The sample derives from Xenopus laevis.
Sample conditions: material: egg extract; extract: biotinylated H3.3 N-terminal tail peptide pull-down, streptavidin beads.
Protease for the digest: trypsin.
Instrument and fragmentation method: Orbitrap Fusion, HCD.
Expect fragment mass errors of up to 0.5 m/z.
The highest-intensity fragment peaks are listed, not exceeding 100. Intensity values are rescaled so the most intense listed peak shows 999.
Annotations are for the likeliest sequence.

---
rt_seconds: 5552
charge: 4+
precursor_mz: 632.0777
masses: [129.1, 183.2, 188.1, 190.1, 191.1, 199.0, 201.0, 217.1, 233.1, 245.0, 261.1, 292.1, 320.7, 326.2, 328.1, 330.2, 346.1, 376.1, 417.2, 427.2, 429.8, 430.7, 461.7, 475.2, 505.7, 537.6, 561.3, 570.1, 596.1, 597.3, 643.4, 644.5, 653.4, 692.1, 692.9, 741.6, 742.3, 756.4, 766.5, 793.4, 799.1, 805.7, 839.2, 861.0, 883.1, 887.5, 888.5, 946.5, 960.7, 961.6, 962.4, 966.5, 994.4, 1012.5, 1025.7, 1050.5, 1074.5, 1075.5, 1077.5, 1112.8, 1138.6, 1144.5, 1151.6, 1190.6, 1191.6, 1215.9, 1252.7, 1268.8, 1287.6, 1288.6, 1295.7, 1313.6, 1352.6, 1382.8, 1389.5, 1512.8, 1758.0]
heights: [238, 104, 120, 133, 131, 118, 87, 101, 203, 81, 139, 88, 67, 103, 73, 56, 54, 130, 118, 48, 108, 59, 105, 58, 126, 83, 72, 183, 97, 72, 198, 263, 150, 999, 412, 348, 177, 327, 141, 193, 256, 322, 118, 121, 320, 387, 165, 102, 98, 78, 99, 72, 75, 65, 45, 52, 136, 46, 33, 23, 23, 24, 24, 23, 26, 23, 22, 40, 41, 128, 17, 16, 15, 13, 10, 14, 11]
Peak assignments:
320.7: y(5)²⁺
505.7: y(9)²⁺
1138.6: y(10) +Q
570.1: y(10)²⁺
643.4: y(11)²⁺ +F
1382.8: y(12) +P
692.1: y(12)²⁺
741.6: y(13)²⁺ +V
805.7: y(14)²⁺ +K
537.6: y(14)³⁺
887.5: y(15)²⁺ +Y
960.7: y(16)²⁺ +F
799.1: y(20)³⁺
261.1: b(2) +ME
376.1: b(3) +D
1268.8: y(11)-NH3
233.1: a(2)
Plausible peptides: {"MEDTEFYKVPFQAALDLVRPR": 0.99}
Monoisotopic mass: 2524.2784 Da
Precursor mass error: +1.3 ppm
Explained intensity: 38%
Cleavages seen: 12 of 20
Residues the ladder does not order: T4-E5, A13-D16, L17-R21